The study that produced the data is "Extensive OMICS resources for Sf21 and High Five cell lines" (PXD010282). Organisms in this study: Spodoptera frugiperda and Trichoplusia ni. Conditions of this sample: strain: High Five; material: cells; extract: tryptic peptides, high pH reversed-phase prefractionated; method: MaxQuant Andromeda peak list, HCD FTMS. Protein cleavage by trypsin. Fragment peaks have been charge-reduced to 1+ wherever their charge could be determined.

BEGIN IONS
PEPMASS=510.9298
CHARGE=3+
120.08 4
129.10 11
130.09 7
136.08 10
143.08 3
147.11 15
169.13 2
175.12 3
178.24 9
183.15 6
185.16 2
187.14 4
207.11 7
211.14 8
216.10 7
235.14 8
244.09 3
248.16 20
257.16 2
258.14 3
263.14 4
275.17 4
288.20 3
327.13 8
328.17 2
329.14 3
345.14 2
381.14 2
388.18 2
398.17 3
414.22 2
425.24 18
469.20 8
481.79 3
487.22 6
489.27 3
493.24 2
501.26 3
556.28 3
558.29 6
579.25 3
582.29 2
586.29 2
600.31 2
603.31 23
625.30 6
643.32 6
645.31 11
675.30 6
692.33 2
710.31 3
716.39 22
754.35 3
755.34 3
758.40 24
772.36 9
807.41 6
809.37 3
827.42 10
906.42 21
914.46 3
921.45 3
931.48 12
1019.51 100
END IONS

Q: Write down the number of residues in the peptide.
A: It has 14 residues.

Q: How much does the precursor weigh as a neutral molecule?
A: 1529.768 Da, from (m/z − 1.00728) × 3.

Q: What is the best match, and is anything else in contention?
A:
- AANETISQLNDVQK, probability 0.99

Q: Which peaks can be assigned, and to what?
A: 129.10 [y_1-H2O], 130.09 [y_1-NH3], 143.08 [b_2], 147.11 [y_1], 257.16 [y_2-H2O], 258.14 [y_2-NH3], 275.17 [y_2], 327.13 [internal NET-H2O], 329.14 [internal NDV], 345.14 [internal NET], 414.22 [y_7-NH3^2], 469.20 [b_5-H2O], 487.22 [b_5], 489.27 [y_4], 582.29 [b_6-H2O], 586.29 [y_5-NH3], 600.31 [b_6], 603.31 [y_5], 716.39 [y_6], 827.42 [y_7-NH3], 914.46 [y_8-NH3], 931.48 [y_8]

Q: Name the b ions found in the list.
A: b2, b5 and b6.

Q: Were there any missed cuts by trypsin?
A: Missed cleavages: none.

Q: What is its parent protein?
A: Nucleoprotein TPR (LOC113495827, A0A7E5VQQ7, Trichoplusia ni), residues 244 to 257.

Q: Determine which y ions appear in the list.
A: y1, y2, y4, y5, y6 and y8.